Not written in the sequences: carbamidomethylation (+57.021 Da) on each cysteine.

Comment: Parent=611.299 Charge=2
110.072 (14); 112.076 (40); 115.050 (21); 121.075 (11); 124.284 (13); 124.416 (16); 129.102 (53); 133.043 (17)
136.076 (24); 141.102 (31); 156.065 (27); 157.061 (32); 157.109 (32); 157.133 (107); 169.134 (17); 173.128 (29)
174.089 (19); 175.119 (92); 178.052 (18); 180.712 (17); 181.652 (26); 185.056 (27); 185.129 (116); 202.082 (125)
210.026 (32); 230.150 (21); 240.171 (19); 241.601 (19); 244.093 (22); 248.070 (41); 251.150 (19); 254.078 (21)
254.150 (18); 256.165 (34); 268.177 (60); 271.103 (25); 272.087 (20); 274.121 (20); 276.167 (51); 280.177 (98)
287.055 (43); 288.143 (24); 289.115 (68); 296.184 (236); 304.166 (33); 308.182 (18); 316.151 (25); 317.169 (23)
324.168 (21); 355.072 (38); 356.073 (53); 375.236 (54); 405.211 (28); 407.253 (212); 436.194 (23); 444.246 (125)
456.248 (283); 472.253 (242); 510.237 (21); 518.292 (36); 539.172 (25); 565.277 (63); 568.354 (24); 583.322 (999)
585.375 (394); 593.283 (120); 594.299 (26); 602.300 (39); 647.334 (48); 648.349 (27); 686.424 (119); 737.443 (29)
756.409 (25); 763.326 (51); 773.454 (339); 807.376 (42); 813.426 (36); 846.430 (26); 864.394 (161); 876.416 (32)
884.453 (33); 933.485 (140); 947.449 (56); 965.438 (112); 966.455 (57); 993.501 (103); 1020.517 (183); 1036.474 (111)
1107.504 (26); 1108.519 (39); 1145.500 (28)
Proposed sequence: SNSCSTPITVR
Confidence: 99%
PTMs: only the fixed ones; Elemental formula: C48H84N16O19S; Intensity explained: 26%; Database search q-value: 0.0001; From protein: Mycosin-2 (mycP2, O05458); Location: 59-69; Measured neutral mass: 1220.583 Da
Interpreted peaks:
585.375 y5
773.454 y7
1020.517 y9
933.485 y8
202.082 b2
686.424 y6
175.119 y1
289.115 b3
375.236 y3
602.300 prec-H2O++
157.109 y1-H2O
185.056 b2-NH3
271.103 b3-H2O
272.087 b3-NH3
174.089 a2
133.043 immonium C(cam)

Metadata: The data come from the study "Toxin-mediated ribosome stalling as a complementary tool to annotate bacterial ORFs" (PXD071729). Species of origin: Mycobacterium tuberculosis H37Rv. The sample was digested using trypsin. Mass spectrometer: Orbitrap Eclipse.